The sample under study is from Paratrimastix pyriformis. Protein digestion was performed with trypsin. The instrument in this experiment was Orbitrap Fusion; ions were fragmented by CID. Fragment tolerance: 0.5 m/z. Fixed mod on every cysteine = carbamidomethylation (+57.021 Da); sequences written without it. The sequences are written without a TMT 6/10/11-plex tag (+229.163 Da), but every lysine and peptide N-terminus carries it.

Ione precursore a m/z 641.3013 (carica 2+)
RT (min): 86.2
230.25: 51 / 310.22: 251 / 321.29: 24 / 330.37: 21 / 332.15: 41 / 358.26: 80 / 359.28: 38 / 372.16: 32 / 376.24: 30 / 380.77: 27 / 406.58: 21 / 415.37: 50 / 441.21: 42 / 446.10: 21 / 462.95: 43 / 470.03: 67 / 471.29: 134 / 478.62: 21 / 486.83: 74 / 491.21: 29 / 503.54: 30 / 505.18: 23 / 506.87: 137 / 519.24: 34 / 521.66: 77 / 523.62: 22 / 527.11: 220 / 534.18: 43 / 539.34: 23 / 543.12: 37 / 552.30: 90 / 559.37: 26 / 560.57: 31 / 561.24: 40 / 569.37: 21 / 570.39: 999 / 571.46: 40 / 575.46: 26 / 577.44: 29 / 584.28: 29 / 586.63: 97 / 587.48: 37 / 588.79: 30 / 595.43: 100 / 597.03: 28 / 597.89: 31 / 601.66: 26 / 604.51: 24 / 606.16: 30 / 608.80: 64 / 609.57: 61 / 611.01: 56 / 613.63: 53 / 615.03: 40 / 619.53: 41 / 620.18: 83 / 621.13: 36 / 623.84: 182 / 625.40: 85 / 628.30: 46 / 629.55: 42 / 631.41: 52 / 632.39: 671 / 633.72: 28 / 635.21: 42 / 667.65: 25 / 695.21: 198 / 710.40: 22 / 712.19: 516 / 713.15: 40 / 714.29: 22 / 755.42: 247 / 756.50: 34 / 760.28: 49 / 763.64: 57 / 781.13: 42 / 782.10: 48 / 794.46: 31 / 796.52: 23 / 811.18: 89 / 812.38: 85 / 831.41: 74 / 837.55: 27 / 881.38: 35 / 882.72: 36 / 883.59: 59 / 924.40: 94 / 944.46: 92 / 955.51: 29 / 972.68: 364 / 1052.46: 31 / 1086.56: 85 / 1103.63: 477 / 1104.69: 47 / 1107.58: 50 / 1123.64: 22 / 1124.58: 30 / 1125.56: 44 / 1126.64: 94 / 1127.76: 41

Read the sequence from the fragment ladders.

Converting the precursor at m/z 641.3013 (2+) to neutral mass gives 1280.588 Da.

The y ions, taken from the C-terminus, build up from water plus a proton (19.018):
y2 310.22: +291.20 = possibly C(+57.02) + M, or Q + Y
y3 470.03: +159.81 = C(+57.02)
y4 527.11: +57.08 = G
y6 712.19: +185.08 = possibly A + N, or G + Q
y7 811.18: +98.99 = V
y8 924.40: +113.22 = L/I
From the last y ion to the whole peptide (MH+): 357.20 = Q with the terminal +229.16

b ions in order from the N-terminus, measured from a proton (1.007):
b1 358.26: +357.25 = Q with the terminal +229.16
b2 471.29: +113.03 = L/I
b3 570.39: +99.10 = V
b5 755.42: +185.03 = possibly A + N, or G + Q
b7 972.68: +217.26 = possibly C(+57.02) + G
b8 1103.63: +130.95 = M
From the final b ion to the full peptide (MH+, water subtracted): 159.95 = C(+57.02)

From these steps alone: QLV<gap 185.03>GCMC. L stands for leucine or isoleucine, which have the same mass.

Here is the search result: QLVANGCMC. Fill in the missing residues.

185.03 = AN (calculated 185.080)
Peptide mass: 1280.588 Da (calculated).

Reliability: confident, 99%
Peaks accounted for: 310.22 is y2, 358.26 is b1, 470.03 is y3, 471.29 is b2, 527.11 is y4, 552.30 is b3-H2O, 570.39 is b3, 571.46 is b3 M+1, 632.39 is prec-H2O^2, 695.21 is y6-NH3, 712.19 is y6, 713.15 is y6 M+1, 755.42 is b5, 756.50 is b5 M+1, 794.46 is b6-H2O, 811.18 is y7, 924.40 is y8, 944.46 is a7, 955.51 is b7-NH3, 972.68 is b7, 1086.56 is b8-NH3, 1103.63 is b8, 1104.69 is b8 M+1